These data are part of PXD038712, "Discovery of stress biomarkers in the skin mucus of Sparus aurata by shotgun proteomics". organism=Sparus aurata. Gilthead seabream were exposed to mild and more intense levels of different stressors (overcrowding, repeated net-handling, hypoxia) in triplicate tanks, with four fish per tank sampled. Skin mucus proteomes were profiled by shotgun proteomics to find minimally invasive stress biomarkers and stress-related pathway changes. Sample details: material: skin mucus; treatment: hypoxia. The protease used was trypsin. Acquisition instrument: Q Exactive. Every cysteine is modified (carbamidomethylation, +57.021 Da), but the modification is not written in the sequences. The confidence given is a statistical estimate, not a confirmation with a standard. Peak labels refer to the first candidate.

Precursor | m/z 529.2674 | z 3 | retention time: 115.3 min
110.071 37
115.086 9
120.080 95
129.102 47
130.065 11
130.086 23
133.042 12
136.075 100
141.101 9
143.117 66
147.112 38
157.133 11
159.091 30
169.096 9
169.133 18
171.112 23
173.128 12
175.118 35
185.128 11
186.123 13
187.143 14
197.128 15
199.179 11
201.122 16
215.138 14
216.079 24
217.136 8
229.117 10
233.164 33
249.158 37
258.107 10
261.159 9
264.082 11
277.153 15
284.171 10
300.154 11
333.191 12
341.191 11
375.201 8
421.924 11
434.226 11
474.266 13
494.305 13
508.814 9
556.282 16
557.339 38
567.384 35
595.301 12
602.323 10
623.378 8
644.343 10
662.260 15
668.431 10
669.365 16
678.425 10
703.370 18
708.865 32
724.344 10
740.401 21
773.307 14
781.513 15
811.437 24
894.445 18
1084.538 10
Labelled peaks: imm. H (110.071), y1-H2O (129.102), y1-NH3 (130.086), a1 (133.042), y1 (147.112), y2-H2O (186.123), a2 (264.082), y3 (341.191), y5 (556.282), b6 (662.260), y6 (669.365), y7 (740.401), y8 (811.437)
Assignment: CMLDAALAALNTHGK
ID confidence: 98%
Other candidates: n/a
PTMs: only the fixed ones
Elemental formula: C66H112N20O21S2
Calculated mass: 1584.7752 Da
Share of listed intensity explained: 22%
Cleavages seen: 7 of 14
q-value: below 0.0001
Measured neutral mass: 1584.780 Da
Residues the ladder does not order: C1-A6, N11-T12, H13-G14